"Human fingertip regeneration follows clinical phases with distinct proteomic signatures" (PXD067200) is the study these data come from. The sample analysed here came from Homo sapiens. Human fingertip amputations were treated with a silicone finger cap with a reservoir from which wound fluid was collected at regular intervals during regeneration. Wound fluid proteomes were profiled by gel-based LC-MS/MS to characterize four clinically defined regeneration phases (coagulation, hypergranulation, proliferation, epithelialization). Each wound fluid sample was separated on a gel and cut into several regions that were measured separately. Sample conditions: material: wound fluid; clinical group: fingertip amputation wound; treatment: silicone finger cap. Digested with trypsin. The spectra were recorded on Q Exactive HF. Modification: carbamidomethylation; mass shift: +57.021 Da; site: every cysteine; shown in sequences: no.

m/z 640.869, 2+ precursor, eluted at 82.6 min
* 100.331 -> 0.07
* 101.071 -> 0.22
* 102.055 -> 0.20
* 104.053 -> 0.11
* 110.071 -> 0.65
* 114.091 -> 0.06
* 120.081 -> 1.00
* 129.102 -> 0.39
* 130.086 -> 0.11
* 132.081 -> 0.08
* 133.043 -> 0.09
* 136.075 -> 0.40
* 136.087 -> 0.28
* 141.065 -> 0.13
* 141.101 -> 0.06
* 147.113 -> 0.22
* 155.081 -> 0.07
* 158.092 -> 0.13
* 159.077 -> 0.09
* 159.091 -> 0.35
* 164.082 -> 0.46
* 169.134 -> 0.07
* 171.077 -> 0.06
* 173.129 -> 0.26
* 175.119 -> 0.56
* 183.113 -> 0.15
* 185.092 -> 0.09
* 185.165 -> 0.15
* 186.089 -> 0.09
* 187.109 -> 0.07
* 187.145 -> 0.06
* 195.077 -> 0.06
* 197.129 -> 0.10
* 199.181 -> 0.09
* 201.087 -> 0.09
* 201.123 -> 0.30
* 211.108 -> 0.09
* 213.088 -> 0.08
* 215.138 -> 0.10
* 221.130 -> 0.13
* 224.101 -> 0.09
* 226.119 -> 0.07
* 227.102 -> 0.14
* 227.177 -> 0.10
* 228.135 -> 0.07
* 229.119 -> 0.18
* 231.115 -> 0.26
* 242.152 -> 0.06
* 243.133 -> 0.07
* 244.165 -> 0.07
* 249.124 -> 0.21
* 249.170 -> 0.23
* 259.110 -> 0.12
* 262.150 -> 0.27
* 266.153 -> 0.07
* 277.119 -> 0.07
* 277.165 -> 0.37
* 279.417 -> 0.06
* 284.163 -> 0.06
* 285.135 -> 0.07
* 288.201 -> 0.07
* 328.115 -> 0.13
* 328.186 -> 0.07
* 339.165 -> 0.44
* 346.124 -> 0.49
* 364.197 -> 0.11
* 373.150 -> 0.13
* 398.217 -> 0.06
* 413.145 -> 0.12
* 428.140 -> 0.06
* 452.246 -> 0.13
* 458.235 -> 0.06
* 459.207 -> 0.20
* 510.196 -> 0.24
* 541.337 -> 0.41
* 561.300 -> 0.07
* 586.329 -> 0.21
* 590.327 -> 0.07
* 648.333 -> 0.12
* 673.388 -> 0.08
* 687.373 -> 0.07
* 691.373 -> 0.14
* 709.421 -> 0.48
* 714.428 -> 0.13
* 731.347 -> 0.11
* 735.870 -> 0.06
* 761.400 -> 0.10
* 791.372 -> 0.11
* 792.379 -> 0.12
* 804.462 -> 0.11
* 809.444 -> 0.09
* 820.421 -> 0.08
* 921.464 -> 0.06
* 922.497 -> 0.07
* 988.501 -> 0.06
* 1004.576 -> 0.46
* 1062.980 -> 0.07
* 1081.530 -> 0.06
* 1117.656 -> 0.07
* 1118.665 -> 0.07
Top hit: (+26)-HLSLLTTLSNR (70%)
Measured neutral mass: 1279.723 Da
What each peak is:
110.071 → H immonium
136.087 → a1
158.092 → y1-17
164.082 → b1
175.119 → y1
249.170 → a2
277.165 → b2
364.197 → b3
590.327 → y5
691.373 → y6
804.462 → y7
1004.576 → y9
1117.656 → y10
1118.665 → y10 isotope